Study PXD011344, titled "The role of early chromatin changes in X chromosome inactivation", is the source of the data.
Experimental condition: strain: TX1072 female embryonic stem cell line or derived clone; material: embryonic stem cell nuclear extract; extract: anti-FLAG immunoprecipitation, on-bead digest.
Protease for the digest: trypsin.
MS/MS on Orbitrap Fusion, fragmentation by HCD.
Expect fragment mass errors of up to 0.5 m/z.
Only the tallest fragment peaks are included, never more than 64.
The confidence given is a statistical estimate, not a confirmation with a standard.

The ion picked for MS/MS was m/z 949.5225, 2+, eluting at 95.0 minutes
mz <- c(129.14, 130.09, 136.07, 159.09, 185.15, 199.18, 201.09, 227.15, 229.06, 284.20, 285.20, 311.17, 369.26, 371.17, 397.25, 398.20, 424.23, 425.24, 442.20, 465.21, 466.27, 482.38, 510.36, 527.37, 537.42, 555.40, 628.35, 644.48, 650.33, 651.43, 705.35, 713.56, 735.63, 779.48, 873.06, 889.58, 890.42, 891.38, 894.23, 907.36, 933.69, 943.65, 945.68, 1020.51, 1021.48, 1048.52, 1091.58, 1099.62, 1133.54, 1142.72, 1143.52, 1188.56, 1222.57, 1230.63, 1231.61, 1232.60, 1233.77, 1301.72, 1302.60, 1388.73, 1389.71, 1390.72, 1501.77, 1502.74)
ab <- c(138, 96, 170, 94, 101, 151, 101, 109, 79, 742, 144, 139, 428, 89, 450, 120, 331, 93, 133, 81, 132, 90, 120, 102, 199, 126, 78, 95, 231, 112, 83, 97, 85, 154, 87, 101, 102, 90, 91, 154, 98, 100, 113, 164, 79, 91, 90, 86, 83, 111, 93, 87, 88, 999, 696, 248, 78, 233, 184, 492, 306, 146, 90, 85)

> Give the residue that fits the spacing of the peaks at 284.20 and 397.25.
The spacing comes out at 113.05. That corresponds to leucine or isoleucine (L/I), residue mass 113.08.

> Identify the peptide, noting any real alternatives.
LGLIISAPILQEGMDEAK (0.99)

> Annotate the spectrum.
129.14 (y1-H2O) | 201.09 (y2-NH3) | 284.20 (b3) | 369.26 (a4) | 397.25 (b4) | 398.20 (b4 isotope) | 482.38 (a5) | 510.36 (b5) | 650.33 (y6) | 651.43 (y6 isotope) | 779.48 (y7) | 890.42 (y8-NH3) | 907.36 (y8) | 1020.51 (y9) | 1021.48 (y9 isotope) | 1133.54 (y10) | 1230.63 (y11) | 1231.61 (y11 isotope) | 1301.72 (y12) | 1302.60 (y12 isotope) | 1388.73 (y13) | 1389.71 (y13 isotope) | 1501.77 (y14) | 1502.74 (y14 isotope)